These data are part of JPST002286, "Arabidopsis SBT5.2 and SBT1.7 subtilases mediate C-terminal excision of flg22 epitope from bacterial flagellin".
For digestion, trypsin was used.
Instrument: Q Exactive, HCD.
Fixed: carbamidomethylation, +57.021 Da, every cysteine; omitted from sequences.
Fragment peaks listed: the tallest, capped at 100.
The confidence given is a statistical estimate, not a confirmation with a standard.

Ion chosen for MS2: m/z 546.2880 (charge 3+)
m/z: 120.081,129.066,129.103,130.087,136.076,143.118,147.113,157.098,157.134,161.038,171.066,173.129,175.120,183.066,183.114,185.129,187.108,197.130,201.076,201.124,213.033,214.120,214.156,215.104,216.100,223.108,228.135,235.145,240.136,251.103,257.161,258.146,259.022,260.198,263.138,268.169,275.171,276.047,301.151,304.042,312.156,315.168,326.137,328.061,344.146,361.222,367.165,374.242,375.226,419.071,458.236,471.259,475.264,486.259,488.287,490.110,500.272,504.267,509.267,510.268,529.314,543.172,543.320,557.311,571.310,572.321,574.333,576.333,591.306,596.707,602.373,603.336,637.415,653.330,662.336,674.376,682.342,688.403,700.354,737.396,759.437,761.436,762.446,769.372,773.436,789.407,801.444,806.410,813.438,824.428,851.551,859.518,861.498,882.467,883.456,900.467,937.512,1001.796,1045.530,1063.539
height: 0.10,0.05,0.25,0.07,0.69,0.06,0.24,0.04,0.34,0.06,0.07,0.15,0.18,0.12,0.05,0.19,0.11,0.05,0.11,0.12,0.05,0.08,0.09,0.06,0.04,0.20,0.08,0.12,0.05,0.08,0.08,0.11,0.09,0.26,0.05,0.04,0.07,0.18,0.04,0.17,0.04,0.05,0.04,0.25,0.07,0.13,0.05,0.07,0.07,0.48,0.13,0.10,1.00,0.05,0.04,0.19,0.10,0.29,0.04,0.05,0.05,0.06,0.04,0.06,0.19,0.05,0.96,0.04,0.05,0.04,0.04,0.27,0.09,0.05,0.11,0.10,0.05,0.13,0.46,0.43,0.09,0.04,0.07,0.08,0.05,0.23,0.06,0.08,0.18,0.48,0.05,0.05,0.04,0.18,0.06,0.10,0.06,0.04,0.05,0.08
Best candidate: KEELAELSYVNSVR
Match confidence: near certain, 99%
Modified residues: none
Molecular formula: C71H117N19O25
Calculated mass: 1635.8468 Da
Precursor mass error: -2.8 ppm
Bonds covered: 11 of 13
Neutral mass: 1635.842 Da
Fragment annotation: [(175.120, "y1+"), (361.222, "y3+"), (475.264, "y4+"), (574.333, "y5+"), (737.396, "y6+"), (824.428, "y7+"), (937.512, "y8+"), (258.146, "b2+"), (500.272, "b4+"), (571.310, "b5+"), (700.354, "b6+"), (813.438, "b7+"), (900.467, "b8+"), (1063.539, "b9+"), (682.342, "b12++"), (257.161, "y2-NH3+"), (458.236, "y4-NH3+"), (557.311, "y5-NH3+"), (806.410, "y7-H2O+"), (240.136, "b2-H2O+"), (882.467, "b8-H2O+"), (1045.530, "b9-H2O+"), (543.320, "a5+"), (157.134, "internal LA-CO"), (173.129, "internal LS-CO"), (183.114, "internal LS-H2O"), (185.129, "internal LA"), (187.108, "internal SV"), (201.124, "internal LS"), (214.120, "internal VN"), (223.108, "internal SY-CO"), (235.145, "internal YV-CO"), (251.103, "internal SY"), (263.138, "internal YV"), (301.151, "internal VNS"), (136.076, "Y immonium")]